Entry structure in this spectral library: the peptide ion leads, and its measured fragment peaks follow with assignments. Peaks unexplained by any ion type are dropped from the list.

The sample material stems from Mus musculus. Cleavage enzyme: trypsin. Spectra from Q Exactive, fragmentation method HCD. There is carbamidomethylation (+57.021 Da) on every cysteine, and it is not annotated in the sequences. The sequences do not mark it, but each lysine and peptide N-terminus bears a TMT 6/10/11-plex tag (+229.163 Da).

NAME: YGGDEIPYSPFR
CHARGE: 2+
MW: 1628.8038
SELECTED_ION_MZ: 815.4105
pk 112.087 4 [imm. R-17]
pk 120.081 12 [imm. F]
pk 136.076 7 [imm. Y]
pk 157.097 3 [internal SP-28]
pk 158.093 7 [y1-17]
pk 175.119 29 [y1]
pk 185.092 3 [internal SP]
pk 217.134 12 [internal PF-28]
pk 230.171 100 [whole tag]
pk 233.129 10 [internal PY-28]
pk 245.129 13 [internal PF]
pk 251.103 3 [internal YS]
pk 261.124 6 [internal PY]
pk 305.161 7 [y2-17]
pk 330.146 7 [internal PYS-18]
pk 348.156 9 [internal PYS]
pk 365.239 22 [a1]
pk 393.234 19 [b1]
pk 402.214 27 [y3-17]
pk 419.241 9 [y3]
pk 422.259 3 [a2]
pk 450.256 10 [b2]
pk 489.245 11 [y4-17]
pk 506.272 5 [y4]
pk 507.277 13 [b3]
pk 622.304 81 [b4]
pk 723.351 5 [a5]
pk 749.363 9 [y6-17]
pk 751.346 35 [b5]
pk 766.389 15 [y6]
pk 836.438 6 [a6]
pk 864.431 19 [b6]
pk 879.473 17 [y7]
pk 990.501 6 [y8-18]
pk 1008.516 42 [y8]
pk 1106.536 4 [b8-18]
pk 1123.543 3 [y9]
pk 1124.545 5 [b8]
pk 1237.584 4 [y11]
END
Confidence: very strong, 99%